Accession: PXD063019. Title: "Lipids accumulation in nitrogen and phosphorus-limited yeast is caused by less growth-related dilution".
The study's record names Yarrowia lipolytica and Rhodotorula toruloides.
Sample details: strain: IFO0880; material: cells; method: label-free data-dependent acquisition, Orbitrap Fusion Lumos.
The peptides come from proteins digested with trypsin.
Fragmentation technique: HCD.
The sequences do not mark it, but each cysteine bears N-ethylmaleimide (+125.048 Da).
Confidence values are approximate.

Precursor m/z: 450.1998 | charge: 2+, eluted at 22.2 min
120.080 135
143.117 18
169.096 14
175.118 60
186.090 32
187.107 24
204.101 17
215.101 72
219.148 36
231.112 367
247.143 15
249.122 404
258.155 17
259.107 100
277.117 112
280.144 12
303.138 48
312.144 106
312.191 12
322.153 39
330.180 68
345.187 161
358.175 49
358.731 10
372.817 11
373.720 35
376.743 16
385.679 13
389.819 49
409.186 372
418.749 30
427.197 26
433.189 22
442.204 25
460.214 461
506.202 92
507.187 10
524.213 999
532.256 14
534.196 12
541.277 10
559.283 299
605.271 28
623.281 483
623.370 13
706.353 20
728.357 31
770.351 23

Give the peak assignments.
175.118 y1 +R; 322.153 y2 +M(ox); 409.186 y3 +S; 524.213 y4 +D; 623.281 y5 +V; 312.144 y5++; 770.351 y6 +F; 385.679 y6++; 277.117 b2 +EF; 258.155 y2-CH4SO; 345.187 y3-CH4SO; 460.214 y4-CH4SO; 506.202 y4-H2O; 507.187 y4-NH3; 559.283 y5-CH4SO; 605.271 y5-H2O; 280.144 y5-CH4SO++; 303.138 y5-H2O++; 706.353 y6-CH4SO; 259.107 b2-H2O; 358.175 b3-H2O; 249.122 a2; 187.107 int VD-CO; 215.101 int VD; 219.148 int FV-CO; 247.143 int FV; 120.080 imm(F)

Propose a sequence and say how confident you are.
#1 EFVDSM(ox)R (confidence 99%)